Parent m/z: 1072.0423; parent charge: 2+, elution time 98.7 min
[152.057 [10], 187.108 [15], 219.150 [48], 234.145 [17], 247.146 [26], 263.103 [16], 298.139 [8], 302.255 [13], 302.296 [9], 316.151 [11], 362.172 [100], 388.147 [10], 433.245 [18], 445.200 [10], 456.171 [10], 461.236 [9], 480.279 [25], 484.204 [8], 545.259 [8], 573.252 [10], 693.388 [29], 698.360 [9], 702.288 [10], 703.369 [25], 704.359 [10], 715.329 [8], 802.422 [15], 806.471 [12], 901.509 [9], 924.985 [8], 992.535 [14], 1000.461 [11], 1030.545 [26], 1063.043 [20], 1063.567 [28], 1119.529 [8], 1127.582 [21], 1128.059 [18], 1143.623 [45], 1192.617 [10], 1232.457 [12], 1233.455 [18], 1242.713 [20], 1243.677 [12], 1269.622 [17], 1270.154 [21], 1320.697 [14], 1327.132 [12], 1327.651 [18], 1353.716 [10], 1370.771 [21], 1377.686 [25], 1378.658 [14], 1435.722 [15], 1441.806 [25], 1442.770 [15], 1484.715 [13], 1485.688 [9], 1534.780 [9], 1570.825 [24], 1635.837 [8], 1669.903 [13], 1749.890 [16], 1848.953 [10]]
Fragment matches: y6 (703.37); y7 (802.42); y8 (901.51); y9 (1030.55); y10 (1143.62); y11 (1242.71); y12 (1370.77); y13 (1441.81); y14 (1570.83); y15 (1669.90); b6 (573.25); b7 (702.29); b10 (1000.46); y12-NH3 (1353.72); b5-H2O (456.17); a6 (545.26); p-H2O^2 (1063.04); int(SEV-H2O) (298.14); int(SEV) (316.15)
Possible identities:
1. ADASEVEAQVIEVVGEQLEK | 0.99
Mods: none; Formula: C91H151N23O36; Precursor mass error: +0.4 ppm; Protein match: Acyl carrier protein (ACP, D7FUM5); Species: Ectocarpus siliculosus; Residues the ladder does not order: A1-E5, G15-K20

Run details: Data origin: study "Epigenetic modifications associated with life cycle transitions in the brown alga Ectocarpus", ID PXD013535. Sample: Ectocarpus siliculosus. The sample: strain: Ec32; material: histones from isolated nuclei; extract: acid-extracted histones, SDS-PAGE gel band, protease digest. For digestion, trypsin was used. Spectra were acquired by HCD fragmentation; the instrument was Q Exactive HF-X.